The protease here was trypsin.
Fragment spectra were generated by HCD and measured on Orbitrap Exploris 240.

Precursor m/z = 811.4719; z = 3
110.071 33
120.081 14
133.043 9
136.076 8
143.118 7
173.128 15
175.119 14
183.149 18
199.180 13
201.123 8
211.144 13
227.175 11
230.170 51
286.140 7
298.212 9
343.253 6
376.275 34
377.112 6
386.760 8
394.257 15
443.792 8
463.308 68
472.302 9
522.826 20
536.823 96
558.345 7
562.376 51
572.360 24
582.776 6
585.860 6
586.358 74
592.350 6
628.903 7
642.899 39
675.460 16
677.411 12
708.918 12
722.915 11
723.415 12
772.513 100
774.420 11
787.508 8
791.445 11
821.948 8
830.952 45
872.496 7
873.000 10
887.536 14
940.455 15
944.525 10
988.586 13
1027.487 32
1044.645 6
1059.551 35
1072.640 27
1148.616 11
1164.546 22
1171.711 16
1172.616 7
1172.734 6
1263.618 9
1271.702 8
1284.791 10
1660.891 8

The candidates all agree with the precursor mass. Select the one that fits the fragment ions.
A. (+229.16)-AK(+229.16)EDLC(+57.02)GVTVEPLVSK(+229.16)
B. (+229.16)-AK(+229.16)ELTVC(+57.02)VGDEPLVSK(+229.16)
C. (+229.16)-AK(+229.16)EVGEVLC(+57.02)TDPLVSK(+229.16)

C fits best. The b and y ions that match come to 10 for A, 11 for B and 22 for C.

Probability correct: 0.99
Explained peaks:
  772.513 y5
  536.823 b6^2+
  586.358 b7^2+
  463.308 y2
  562.376 y3
  230.170 whole tag
  830.952 b11^2+
  642.899 b8^2+
  376.275 y1
  1072.640 b6
  183.149 int PL-28
  675.460 y4
  1171.711 b7
  394.257 b3^2+
  887.536 y6
  988.586 y7
  211.144 int PL
  723.415 b9^2+ isotope
  1148.616 y8
  722.915 b9^2+
  1284.791 b8
  133.043 imm C(cam)
  472.302 b5^2+
  443.792 b4^2+
  1660.891 b11
  787.508 b3
  821.948 b11-18^2+
  386.760 y5^2+
  286.140 int EVG
  1044.645 a6
  377.112 int C(+57.02)TD